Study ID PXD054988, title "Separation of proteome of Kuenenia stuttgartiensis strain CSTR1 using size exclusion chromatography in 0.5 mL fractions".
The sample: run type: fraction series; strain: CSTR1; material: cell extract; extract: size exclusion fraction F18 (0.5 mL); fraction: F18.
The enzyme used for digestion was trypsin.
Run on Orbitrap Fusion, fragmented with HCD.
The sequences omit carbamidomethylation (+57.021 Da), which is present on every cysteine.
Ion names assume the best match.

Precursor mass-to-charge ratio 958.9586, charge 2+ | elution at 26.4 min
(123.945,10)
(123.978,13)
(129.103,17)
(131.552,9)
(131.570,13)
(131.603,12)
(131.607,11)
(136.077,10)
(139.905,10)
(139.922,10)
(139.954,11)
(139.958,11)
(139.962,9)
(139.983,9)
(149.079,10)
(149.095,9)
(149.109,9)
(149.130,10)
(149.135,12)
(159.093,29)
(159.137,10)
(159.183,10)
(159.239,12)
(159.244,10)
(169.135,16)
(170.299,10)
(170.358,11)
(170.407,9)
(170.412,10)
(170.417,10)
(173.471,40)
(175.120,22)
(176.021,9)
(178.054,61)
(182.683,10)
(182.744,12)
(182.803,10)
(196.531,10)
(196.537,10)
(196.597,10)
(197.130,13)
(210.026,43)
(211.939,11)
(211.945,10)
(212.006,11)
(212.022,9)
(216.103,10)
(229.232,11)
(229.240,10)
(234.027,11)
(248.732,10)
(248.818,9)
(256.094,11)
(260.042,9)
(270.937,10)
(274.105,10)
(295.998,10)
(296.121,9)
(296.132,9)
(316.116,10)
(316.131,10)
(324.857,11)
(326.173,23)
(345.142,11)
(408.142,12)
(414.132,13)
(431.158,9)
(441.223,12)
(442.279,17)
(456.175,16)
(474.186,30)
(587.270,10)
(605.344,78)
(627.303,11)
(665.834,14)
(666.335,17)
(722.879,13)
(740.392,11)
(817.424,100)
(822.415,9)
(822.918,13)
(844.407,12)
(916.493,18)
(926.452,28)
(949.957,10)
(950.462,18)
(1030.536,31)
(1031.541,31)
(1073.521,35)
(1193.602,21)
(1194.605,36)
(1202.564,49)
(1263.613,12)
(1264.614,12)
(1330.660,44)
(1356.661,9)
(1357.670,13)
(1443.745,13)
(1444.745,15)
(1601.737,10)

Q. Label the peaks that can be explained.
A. 159.093 immonium W, 175.120 y1, 256.094 b3-18, 274.105 b3, 316.116 internal DAE, 345.142 b4, 441.223 y3, 456.175 b5-18, 474.186 b5, 587.270 b6, 627.303 y4, 665.834 y10^2, 666.335 y10^2 M+1, 740.392 y5, 822.415 y13^2, 822.918 y13^2 M+1, 844.407 b8, 926.452 y7, 949.957 precursor-18^2, 950.462 precursor-18^2 M+1, 1073.521 y8, 1202.564 y9, 1330.660 y10, 1443.745 y11, 1444.745 y11 M+1

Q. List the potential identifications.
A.
1. GTDAEIKEFGELWHER	confident

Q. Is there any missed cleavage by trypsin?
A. 1 found, after K7.

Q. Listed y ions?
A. y1, y3, y4, y5, y7, y8, y9, y10, y11 and y13.

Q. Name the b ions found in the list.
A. b3, b4, b5, b6 and b8.

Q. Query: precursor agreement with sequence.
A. Compared with the calculated m/z (958.9605), the error amounts to -2.0 ppm.